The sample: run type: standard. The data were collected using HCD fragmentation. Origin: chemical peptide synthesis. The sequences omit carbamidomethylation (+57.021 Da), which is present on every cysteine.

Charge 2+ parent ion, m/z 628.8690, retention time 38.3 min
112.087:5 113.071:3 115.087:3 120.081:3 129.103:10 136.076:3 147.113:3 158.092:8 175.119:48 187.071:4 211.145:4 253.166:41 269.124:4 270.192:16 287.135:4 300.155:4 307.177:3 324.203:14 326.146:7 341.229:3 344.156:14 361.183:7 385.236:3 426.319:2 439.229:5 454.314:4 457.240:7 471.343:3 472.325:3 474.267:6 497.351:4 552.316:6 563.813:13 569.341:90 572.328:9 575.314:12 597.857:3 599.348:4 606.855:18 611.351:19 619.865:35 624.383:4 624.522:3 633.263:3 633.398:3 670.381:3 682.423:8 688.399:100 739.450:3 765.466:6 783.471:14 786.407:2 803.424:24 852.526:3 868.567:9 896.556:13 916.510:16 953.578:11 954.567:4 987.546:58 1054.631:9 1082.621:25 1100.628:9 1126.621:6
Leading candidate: LRALDLTLGER
Certainty: confident
Elemental formula: C54H97N17O17
Theoretical neutral mass: 1255.7248 Da
Backbone bonds with an ion: 10 of 10
Precursor neutral mass: 1255.723 Da
Order not fixed by the main ion series: none
Fragment assignments:
| m/z | ion |
|---|---|
| 688.399 | y6 |
| 569.341 | b5 |
| 987.546 | y9 |
| 175.119 | y1 |
| 253.166 | b2-NH3 |
| 619.865 | prec-H2O 2+ |
| 1082.621 | b10 |
| 803.424 | y7 |
| 270.192 | b2 |
| 916.510 | y8 |
| 324.203 | b3-NH3 |
| 344.156 | y3-NH3 |
| 783.471 | b7 |
| 896.556 | b8 |
| 563.813 | y10-NH3 2+ |
| 575.314 | y5 |
| 953.578 | b9 |
| 572.328 | y10 2+ |
| 1054.631 | a10 |
| 868.567 | a8 |
| 682.423 | b6 |
| 158.092 | y1-NH3 |
| 361.183 | y3 |
| 457.240 | y4-NH3 |
| 765.466 | b7-H2O |
| 474.267 | y4 |
| 552.316 | b5-NH3 |
| 1126.621 | y10-NH3 |
| 112.087 | Imm-R-NH3 |
| 454.314 | b4 |
| 187.071 | int GE |
| 287.135 | y2-NH3 |
| 300.155 | int ALD |
| 341.229 | b3 |
| 670.381 | y6-H2O |
| 426.319 | a4 |